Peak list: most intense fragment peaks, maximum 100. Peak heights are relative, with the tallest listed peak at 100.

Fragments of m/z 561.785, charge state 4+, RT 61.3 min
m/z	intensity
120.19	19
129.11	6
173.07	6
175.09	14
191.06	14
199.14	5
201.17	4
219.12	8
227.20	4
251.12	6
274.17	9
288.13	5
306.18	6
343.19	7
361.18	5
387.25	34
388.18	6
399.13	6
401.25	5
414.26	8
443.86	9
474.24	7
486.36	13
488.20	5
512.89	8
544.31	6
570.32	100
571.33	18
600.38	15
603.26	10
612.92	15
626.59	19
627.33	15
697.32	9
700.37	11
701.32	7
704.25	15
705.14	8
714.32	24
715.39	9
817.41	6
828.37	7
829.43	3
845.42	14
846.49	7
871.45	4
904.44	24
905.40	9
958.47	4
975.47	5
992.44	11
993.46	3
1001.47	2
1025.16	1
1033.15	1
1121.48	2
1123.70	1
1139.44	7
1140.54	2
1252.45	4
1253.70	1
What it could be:
1. ESRDHATLNDIFMNNVIVR (confidence 0.99)
PTMs: none | Chemical formula: C95H154N30O31S | Theoretical neutral mass: 2243.1117 Da | Bond coverage: 12 of 18 | Protein: SLIT-ROBO Rho GTPase-activating protein 3 (Srgap3, Q812A2) | Location: 109-127 | Residues whose order the peaks leave open: E1-D4, H5-T7, L8-N9
Peak assignments:
120.19  imm F
175.09  y1
199.14  b2-H2O
274.17  y2
387.25  y3
388.18  y3 iso1
399.13  b7(2+)
486.36  y4
488.20  b4
512.89  b9(2+)
570.32  b10(2+)
600.38  y5
626.59  b11(2+)
697.32  y6-NH3
700.37  b12(2+)
714.32  y6
715.39  y6 iso1
828.37  y7-NH3
829.43  y7-NH3 iso1
845.42  y7
846.49  y7 iso1
975.47  y8-NH3
992.44  y8
993.46  y8 iso1
1121.48  b10-H2O
1139.44  b10
1140.54  b10 iso1
1252.45  b11

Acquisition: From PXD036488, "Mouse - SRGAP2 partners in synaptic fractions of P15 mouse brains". The sample analysed here came from Mus musculus. Experimental condition: strain: Swiss; material: brain synaptic membrane fraction; time: postnatal day 15; extract: co-immunoprecipitation, on-bead tryptic digest. Enzyme used for proteolysis: trypsin. These are HCD spectra acquired on Orbitrap Fusion. The fragment scans are low resolution (about ±0.5 m/z).